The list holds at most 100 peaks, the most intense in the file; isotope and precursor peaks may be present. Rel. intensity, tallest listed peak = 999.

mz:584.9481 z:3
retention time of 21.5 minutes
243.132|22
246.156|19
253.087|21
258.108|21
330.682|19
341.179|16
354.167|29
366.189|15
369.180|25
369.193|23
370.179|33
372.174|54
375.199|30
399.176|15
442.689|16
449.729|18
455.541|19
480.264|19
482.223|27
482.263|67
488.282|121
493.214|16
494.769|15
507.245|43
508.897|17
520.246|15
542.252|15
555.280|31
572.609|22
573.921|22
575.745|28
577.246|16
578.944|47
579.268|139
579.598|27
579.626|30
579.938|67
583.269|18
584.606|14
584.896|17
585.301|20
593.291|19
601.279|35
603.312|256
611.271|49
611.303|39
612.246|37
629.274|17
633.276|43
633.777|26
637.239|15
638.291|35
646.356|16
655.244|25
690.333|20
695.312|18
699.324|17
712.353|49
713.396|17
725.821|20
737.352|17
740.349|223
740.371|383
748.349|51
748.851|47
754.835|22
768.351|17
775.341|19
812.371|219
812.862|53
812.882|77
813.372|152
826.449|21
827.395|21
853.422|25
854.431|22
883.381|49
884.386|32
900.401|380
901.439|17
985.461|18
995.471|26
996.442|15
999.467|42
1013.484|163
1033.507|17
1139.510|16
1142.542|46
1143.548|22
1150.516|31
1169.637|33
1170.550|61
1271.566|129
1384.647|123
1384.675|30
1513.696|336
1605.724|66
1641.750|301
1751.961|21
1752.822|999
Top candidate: KQ(-nh3)ELEEIC(cam)HDLEAR (75%)
Neutral mass: 1751.822 Da
Fragment annotation: prec at 1752.822, y6 at 740.371, y7 at 900.401, y12 at 1513.696, y5 at 603.312, b6 at 740.349, y8 at 1013.484, prec-NH3+++ at 579.268, y10 at 1271.566, y11 at 1384.647, y4 at 488.282, b4 at 482.263, internal-ELE at 372.174, y13++ at 812.862, y12-H2O++ at 748.349, y7-NH3 at 883.381, a6 at 712.353, y12-H2O++ iso1 at 748.851, prec-H2O+++ at 578.944, y9 at 1142.542, y8++ at 507.245, b10++ at 633.276, b5 at 611.303, y7-NH3 iso1 at 884.386, b9 at 1150.516, y3 at 375.199, internal-Q(-nh3)EL at 354.167, prec-NH3+++ iso1 at 579.598, b10++ iso1 at 633.777, y8-H2O at 995.471, b3 at 369.180, b7 at 853.422, y9 iso1 at 1143.548, internal-EL at 243.132, b7 iso1 at 854.431, y2 at 246.156, b5-H2O at 593.291, a3 at 341.179, b8-NH3 at 996.442

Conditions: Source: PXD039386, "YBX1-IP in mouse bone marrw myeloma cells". Sample from Mus musculus. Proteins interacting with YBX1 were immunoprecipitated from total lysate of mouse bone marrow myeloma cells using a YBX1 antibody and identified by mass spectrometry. Sample conditions: material: bone marrow myeloma cells; treatment: immunoprecipitation with anti-YBX1 antibody; extract: YBX1 immunoprecipitate, in-gel trypsin digest. Enzyme used for proteolysis: trypsin. Peptides were fragmented with CID and the spectra were recorded on Q Exactive HF.